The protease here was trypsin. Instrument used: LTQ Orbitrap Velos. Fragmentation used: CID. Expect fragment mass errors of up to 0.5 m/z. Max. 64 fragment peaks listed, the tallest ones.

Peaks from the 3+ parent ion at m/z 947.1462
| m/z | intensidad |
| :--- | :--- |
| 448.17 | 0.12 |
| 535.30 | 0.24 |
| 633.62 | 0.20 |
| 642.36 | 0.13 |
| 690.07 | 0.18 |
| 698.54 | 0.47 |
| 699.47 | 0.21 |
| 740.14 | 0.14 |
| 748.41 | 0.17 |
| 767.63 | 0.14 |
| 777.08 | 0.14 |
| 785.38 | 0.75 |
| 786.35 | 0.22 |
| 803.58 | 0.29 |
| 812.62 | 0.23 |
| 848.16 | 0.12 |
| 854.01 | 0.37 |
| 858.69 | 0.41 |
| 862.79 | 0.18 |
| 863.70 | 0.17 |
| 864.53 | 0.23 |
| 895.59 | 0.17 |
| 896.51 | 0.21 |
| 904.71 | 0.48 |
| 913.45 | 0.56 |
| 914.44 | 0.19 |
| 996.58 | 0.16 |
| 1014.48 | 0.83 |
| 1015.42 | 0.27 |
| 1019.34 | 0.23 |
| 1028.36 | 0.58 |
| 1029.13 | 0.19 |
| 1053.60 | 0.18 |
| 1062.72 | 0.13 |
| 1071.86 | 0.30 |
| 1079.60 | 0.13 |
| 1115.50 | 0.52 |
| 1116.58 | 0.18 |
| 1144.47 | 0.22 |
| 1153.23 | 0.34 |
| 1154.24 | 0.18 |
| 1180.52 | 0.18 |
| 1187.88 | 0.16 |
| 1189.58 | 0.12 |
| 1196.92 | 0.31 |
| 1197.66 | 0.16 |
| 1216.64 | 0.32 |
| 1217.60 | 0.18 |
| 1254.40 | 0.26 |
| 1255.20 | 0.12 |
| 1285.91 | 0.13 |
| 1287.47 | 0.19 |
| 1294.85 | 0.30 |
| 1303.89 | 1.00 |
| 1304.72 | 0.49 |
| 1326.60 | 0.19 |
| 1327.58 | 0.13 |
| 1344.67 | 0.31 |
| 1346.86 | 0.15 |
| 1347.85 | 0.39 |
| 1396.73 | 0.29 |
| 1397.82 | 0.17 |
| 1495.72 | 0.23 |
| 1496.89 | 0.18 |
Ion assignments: 448.17 y4, 535.30 y5 +S, 785.38 y7 +SY, 913.45 y8 +Q, 1014.48 y9 +T, 1115.50 y10 +T, 1216.64 y11 +T, 1344.67 y13 +GA, 642.36 b12++, 1396.73 b13 +I, 1495.72 b14 +V, 748.41 b14++, 777.08 b15++ +G, 812.62 b16++ +A, 1028.36 b20++, 1071.86 b21++ +S, 1153.23 b22++ +Y, 1196.92 b23++ +S, 1254.40 b24++ +D, 1303.89 b25++ +V, 1326.60 y13-H2O, 690.07 b13-H2O++, 803.58 b16-H2O++, 854.01 b17-H2O++, 904.71 b18-H2O++, 1062.72 b21-H2O++, 1294.85 b25-H2O++, 698.54 y6 or b13++, 786.35 y7 iso1, 1015.42 y9 iso1, 1116.58 y10 iso1, 1217.60 y11 iso1, 1327.58 y13-H2O iso1, 1397.82 b13 iso1, 1496.89 b14 iso1
Matches: {"VMPIDHVYGTLGIVGATTTQSYSDVSK": "firm"}
Precursor mass error: +2.0 ppm
Matched intensity: 66%
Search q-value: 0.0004
Precursor neutral mass: 2838.417 Da